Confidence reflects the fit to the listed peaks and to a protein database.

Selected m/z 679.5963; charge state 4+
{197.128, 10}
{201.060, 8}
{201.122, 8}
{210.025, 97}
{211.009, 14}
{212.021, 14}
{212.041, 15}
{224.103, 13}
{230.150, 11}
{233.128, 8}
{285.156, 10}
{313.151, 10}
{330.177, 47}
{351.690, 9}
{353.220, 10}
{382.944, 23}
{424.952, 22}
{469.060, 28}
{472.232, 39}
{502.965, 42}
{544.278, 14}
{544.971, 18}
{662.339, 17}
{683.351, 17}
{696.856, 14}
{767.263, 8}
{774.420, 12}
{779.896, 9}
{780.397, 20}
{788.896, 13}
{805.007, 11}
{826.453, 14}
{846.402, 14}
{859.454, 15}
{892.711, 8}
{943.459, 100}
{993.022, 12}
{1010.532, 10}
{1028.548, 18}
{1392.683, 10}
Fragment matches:
| m/z | ion |
|---|---|
| 230.150 | b2 |
| 472.232 | y7++ |
| 662.339 | y11++ |
| 683.351 | y5 |
| 696.856 | b12++ |
| 779.896 | b14-H2O++ |
| 780.397 | b14-NH3++ |
| 788.896 | b14++ |
| 846.402 | y6 |
| 943.459 | y7 |
| 1392.683 | b12 |
Candidates:
1. TKVDEKVDYSNLPSPVPYEELHR (fairly high)
Molecular formula: C121H187N31O40
Theoretical neutral mass: 2714.3552 Da
Mass error: +0.3 ppm
Explained intensity: 33%
Backbone bonds with an ion: 6 of 22
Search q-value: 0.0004
Observed mass: 2714.356 Da
Stretches of unproven order: T1-K2, V3-L12, P13-S14, P15-V16, E19-R23

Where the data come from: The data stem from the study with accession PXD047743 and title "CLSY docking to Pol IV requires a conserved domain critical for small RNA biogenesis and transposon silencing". The sample was taken from Arabidopsis thaliana. Conditions of this sample: material: flowers, immunoprecipitated. Digestion of the proteins employed trypsin. The instrument used was Q Exactive.